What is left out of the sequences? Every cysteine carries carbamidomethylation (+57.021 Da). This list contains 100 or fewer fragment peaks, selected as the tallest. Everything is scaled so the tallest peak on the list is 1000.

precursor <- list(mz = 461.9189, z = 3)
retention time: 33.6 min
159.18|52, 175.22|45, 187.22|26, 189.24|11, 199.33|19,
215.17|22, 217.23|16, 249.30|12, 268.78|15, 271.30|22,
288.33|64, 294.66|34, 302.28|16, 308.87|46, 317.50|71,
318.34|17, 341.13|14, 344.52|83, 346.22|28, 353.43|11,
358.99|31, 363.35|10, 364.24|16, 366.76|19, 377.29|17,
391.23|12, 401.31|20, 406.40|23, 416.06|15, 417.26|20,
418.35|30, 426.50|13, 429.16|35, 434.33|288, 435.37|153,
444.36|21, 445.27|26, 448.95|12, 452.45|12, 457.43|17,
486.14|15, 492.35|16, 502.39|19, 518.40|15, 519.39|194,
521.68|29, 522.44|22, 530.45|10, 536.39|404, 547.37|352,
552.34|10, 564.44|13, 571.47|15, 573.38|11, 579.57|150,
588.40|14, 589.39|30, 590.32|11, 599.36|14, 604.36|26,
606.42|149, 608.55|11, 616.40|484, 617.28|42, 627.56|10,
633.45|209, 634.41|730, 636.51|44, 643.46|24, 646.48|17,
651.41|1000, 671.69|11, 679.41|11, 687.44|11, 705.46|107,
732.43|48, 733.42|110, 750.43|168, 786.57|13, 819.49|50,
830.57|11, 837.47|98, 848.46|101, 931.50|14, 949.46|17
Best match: RYGGLSVDTFLR
Confidence: high
PTMs: none
Molecular formula: C62H98N18O18
Calculated mass: 1382.7306 Da
Precursor error: +3.0 ppm
Matched intensity: 76%
Bond coverage: 8 of 11
Peaks accounted for:
mz,ion
175.22,y1+
271.30,y2-NH3+
288.33,y2+
308.87,b6-H2O++
418.35,y3-NH3+
434.33,b4+
435.37,y3+
519.39,y4-NH3+ or a5+
536.39,y4+
547.37,b5+
616.40,b6-H2O+
617.28,b6-H2O+ M+1
633.45,y5-H2O+
634.41,b6+
651.41,y5+
705.46,a7+
732.43,y6-H2O+
733.42,b7+
750.43,y6+
819.49,y7-H2O+
837.47,y7+
848.46,b8+

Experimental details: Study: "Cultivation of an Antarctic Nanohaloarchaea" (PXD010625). Experimental condition: run type: fraction series; organism: Candidatus Nanohaloarchaeum antarcticus with Halorubrum lacusprofundi (enrichment co-culture); material: cells (whole cell protein extract); extract: SDS-PAGE gel slice, in-gel trypsin digest; fraction: gel slice 52-95 kDa. For digestion, trypsin was used. Instrument = Orbitrap Fusion Lumos. MS2 resolution: low (0.5 m/z tolerance).